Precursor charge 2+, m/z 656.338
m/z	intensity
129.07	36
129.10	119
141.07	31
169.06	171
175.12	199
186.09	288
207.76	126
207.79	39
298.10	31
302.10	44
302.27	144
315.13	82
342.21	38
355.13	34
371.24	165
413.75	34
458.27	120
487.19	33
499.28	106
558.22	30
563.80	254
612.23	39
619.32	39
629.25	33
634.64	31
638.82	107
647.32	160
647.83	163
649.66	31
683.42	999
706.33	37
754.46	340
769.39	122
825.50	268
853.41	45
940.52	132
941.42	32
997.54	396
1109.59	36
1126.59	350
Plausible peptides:
1. GQEGDAAPKSPVR (99%)
Modified residues: none | Monoisotopic mass: 1310.6579 Da | Share of listed intensity explained: 79% | Bonds covered: 9 of 12 | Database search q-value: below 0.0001 | Source protein: Periaxin (PRX, Q9BXM0) | Protein's organism: Homo sapiens
Fragment assignments: 169.06 (b2-17); 175.12 (y1); 186.09 (b2); 298.10 (b3-17); 302.10 (int EGD); 315.13 (b3); 342.21 (y6(2+)); 355.13 (b4-17); 371.24 (y3); 458.27 (y4); 499.28 (y10(2+)); 558.22 (b6); 563.80 (y11(2+)); 612.23 (b7-17); 619.32 (y12-17(2+)); 629.25 (b7); 647.83 (prec-17(2+)); 683.42 (y6); 754.46 (y7); 825.50 (y8); 940.52 (y9); 997.54 (y10); 1126.59 (y11)

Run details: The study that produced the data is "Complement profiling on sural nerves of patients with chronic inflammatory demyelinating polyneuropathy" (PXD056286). Material from Homo sapiens was analysed. Recorded for this sample: material: sural nerve. Enzymatic digestion was performed using trypsin. Acquisition details: instrument Q Exactive HF, fragmentation HCD.